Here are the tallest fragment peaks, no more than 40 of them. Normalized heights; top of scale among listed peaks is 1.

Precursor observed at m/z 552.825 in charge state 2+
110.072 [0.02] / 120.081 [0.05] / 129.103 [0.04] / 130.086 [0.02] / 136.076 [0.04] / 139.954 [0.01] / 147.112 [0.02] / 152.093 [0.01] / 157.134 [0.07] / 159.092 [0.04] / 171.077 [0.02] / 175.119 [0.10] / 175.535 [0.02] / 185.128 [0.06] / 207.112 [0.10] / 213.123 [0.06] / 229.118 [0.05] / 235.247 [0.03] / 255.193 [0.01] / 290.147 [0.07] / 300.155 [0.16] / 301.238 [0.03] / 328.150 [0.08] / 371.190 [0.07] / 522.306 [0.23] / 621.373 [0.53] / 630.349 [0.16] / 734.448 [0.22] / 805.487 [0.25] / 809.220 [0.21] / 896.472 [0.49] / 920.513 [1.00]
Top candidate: ALDAIVALYR (confidence 0.99)
Mods: none
Monoisotopic mass: 1103.6339 Da
Bond coverage: 6 of 9
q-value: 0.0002
Protein match: enoyl-[acyl-carrier-protein] reductase (CHLRE_01g035350v5, A0A2K3E708)
Location: 294-303
Organism: Chlamydomonas reinhardtii
Peak annotations: 175.119 [y1], 522.306 [y4], 621.373 [y5], 734.448 [y6], 805.487 [y7], 920.513 [y8], 185.128 [b2], 300.155 [b3], 371.190 [b4], 157.134 [a2], 229.118 [internal LD], 136.076 [immonium Y]

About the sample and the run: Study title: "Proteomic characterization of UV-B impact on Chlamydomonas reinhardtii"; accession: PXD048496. The sample under study is from Chlamydomonas reinhardtii. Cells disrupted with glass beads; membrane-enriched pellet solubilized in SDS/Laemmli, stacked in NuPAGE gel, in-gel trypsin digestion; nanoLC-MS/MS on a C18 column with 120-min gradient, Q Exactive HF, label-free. Experimental condition: material: cells, membrane-enriched pellet; treatment: UV-B; time: 16 h; medium: High Salt Medium. The digestion used trypsin. Measured on Q Exactive HF.